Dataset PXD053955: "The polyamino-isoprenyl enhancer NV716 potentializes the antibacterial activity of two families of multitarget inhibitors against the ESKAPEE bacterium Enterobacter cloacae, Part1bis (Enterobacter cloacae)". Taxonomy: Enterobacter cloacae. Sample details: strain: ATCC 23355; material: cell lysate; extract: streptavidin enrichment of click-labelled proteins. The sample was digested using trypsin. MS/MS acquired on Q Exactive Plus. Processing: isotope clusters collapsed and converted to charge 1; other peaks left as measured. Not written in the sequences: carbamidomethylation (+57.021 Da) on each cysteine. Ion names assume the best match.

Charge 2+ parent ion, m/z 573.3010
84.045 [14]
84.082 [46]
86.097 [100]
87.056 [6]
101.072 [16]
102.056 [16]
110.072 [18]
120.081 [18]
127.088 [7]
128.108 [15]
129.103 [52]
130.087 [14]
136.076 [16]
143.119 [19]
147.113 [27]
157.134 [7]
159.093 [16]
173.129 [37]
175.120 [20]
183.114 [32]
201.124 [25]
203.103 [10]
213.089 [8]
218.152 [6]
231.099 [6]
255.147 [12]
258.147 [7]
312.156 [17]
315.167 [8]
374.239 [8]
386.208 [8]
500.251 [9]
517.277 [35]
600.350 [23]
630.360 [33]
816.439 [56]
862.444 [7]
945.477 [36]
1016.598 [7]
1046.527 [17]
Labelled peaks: y1 +K = 147.113; y4 +NQQ = 517.277; y5 +L = 630.360; y6 +W = 816.439; y7 +E = 945.477; y8 +T = 1046.527; b2 +VT = 201.124; y1-H2O = 129.103; y1-NH3 = 130.087; y2-NH3 = 258.147; y3-NH3 = 386.208; y4-NH3 = 500.251; b2-H2O = 183.114; b3-H2O = 312.156; a2 = 173.129; internal TE-CO = 203.103; internal TE-H2O = 213.089; internal TE = 231.099; Imm-E-H2O = 84.045; Imm-K-NH3 = 84.082; Imm-L/I = 86.097; Imm-N = 87.056; Imm-Q = 101.072; Imm-E = 102.056; Imm-W = 159.093
Ranking:
  VTEWLNQQK, 99%
Modifications: none
Molecular formula: C51H80N14O16
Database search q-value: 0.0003
Taxon: Enterobacter cloacae
Order not shown by the fragments: N6-Q8